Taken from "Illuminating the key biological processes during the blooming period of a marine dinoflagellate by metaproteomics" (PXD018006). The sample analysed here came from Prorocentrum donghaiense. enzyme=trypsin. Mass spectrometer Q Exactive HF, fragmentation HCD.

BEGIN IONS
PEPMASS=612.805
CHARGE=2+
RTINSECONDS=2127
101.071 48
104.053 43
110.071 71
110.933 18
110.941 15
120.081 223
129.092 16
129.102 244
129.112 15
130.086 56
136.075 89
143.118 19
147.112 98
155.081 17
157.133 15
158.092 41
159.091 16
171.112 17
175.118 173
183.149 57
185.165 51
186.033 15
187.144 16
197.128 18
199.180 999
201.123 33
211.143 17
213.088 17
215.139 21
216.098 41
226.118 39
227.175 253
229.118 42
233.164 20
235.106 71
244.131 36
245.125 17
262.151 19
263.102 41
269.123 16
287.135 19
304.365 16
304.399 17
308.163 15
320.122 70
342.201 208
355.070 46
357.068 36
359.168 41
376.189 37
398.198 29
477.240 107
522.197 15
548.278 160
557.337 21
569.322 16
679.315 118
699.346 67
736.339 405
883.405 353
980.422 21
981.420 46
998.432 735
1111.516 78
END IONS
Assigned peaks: y1 (175.118), y2 (262.151), y3 (376.189), y4 (477.240), y5 (548.278), y6 (679.315), y7 (736.339), y8 (883.405), y9 (998.432), y10 (1111.516), b2 (227.175), b3 (342.201), y1-NH3 (158.092), y2-NH3 (245.125), y3-NH3 (359.168), y9-H2O (980.422), a2 (199.180), ID-CO internal (201.123), TN internal (216.098), ID internal (229.118), DF-CO internal (235.106), DF internal (263.102), ATN-H2O internal (269.123), ATN internal (287.135), DFG internal (320.122), imm. M (104.053), imm. F (120.081), imm. R (129.112)
Candidate: IIDFGMATNSR
Confidence in the match: confident, 99%
Alternatives: none close
Modifications: none
Calculated mass: 1223.5969 Da
Explained intensity: 76%
Bonds covered: 10 of 10
Neutral mass: 1223.595 Da